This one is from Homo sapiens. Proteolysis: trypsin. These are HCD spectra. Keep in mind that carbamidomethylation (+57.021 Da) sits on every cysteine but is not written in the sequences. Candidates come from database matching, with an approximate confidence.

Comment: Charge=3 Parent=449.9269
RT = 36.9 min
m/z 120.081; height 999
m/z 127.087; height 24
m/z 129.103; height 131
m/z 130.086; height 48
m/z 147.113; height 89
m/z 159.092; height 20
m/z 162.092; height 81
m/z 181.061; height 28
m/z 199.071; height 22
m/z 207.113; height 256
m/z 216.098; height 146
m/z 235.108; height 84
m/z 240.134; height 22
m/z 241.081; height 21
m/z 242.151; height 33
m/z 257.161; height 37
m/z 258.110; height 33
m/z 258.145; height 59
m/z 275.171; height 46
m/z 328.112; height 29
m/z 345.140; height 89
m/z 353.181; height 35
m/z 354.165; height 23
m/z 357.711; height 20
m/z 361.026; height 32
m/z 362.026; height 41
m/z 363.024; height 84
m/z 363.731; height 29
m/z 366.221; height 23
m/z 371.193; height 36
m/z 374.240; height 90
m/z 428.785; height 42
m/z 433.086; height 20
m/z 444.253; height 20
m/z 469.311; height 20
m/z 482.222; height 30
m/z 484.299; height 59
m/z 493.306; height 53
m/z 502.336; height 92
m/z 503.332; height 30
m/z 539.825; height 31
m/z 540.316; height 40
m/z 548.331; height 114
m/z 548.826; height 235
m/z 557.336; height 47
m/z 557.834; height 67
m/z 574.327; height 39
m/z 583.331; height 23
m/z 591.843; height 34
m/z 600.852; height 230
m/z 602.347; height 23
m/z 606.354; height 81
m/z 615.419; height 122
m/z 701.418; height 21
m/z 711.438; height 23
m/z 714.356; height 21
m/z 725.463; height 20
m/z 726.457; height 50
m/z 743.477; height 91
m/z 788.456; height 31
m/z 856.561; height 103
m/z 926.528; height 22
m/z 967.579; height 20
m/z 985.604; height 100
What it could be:
1. FSQELQLKVQK: almost certain
Theoretical neutral mass: 1346.7558 Da | From protein: Cyclin-dependent kinase-like 2 (CDKL2, Q92772)
Peak assignments:
imm(F): 120.081
a2: 207.113
y9-NH3++: 548.826
y10++: 600.852
internal SQ: 216.098
y1-H2O: 129.103
y5: 615.419
y9-H2O++: 548.331
y7: 856.561
y8: 985.604
y4: 502.336
y6: 743.477
y3: 374.240
y1: 147.113
internal SQE: 345.140
b2: 235.108
y8-H2O++: 484.299
y2-NH3: 258.145
y8++: 493.306
y6-NH3: 726.457
y1-NH3: 130.086
y9++: 557.336
y2: 275.171
y7++: 428.785
y2-H2O: 257.161
internal QEL: 371.193
internal QEL-H2O: 353.181
y10-H2O++: 591.843
internal QE: 258.110
internal LQ: 242.151
y6-NH3++: 363.731
internal QLKV: 469.311
prec-NH3+++: 444.253